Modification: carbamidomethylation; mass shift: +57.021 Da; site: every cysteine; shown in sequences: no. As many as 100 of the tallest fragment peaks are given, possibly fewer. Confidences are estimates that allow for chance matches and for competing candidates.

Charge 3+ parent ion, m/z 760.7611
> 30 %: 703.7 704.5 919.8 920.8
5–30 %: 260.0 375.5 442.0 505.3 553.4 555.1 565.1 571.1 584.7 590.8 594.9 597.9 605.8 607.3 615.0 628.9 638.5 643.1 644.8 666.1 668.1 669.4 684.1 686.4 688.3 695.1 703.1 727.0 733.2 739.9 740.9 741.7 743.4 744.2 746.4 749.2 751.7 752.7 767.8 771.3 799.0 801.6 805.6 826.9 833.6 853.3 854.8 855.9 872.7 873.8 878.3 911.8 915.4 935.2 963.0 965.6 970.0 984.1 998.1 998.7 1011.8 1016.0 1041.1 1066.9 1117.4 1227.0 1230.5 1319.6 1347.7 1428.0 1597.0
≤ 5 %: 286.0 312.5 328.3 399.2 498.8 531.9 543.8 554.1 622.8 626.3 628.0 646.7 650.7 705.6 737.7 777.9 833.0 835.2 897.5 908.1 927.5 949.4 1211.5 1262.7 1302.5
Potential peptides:
1. GDLGVEIPTEEVPIAQKMLIK (90%)
Formula: C102H174N24O32S; Share of listed intensity explained: 24%; Backbone bonds with an ion: 6 of 20; Protein match: Pyruvate kinase (C8U37_10753, A0A2T5ILI6); Residues: 245-265; Neutral mass: 2279.261 Da
Fragment annotation:
y16²⁺	919.8
y19³⁺	703.7
y14²⁺	799.0
b9²⁺ or b5	442.0
y17²⁺	970.0
y6-NH3	743.4
y2	260.0
b7	684.1
y18²⁺	998.1
y14	1597.0
b6-H2O	553.4

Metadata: Species: Trichococcus patagoniensis. The sample: strain: DSM 18806T; material: cells; treatment: growth at 0 °C; extract: French press lysate, in-gel tryptic digest; fraction: gel slice b. The proteins were cleaved with trypsin. Acquired on LTQ Orbitrap with CID. MS2 resolution: low (0.5 m/z tolerance).